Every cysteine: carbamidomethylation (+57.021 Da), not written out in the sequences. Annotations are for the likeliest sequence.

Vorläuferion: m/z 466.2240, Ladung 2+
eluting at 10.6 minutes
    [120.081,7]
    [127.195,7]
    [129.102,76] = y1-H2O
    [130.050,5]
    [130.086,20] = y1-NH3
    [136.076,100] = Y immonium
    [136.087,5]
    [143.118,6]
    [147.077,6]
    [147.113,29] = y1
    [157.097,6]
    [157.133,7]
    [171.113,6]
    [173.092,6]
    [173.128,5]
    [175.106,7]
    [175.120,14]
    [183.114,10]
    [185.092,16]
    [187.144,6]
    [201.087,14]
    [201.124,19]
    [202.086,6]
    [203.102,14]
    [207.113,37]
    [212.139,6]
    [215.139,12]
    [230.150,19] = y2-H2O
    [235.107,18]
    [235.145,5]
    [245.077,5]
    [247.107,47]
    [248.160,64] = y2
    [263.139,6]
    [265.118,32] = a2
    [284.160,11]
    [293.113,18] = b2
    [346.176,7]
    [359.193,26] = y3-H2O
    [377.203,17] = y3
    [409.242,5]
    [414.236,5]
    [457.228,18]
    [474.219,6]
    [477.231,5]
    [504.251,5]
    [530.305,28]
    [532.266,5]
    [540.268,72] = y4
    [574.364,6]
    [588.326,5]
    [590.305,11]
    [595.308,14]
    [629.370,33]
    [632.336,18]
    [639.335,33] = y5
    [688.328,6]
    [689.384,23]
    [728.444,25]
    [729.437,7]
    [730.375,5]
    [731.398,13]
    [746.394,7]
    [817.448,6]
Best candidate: EYVYETK
Posterior probability: 0.99
Runners-up: none
Molecular formula: C43H62N8O15; Precursor error: -0.0 ppm; Matched intensity: 47%; Backbone bonds with an ion: 5 of 6; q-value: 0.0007; Protein match: Uncharacterized protein (AWC38_SpisGene10767, A0A2B4S7S9)

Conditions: Material from Stylophora pistillata was analysed. Sample conditions: material: whole body tissue; treatment: seawater pCO2 ~480 ppm (control); time: 62 days; medium: seawater at 28 C; method: Q Exactive HF, label-free. Cleaved with trypsin. Peptide fragmentation: HCD.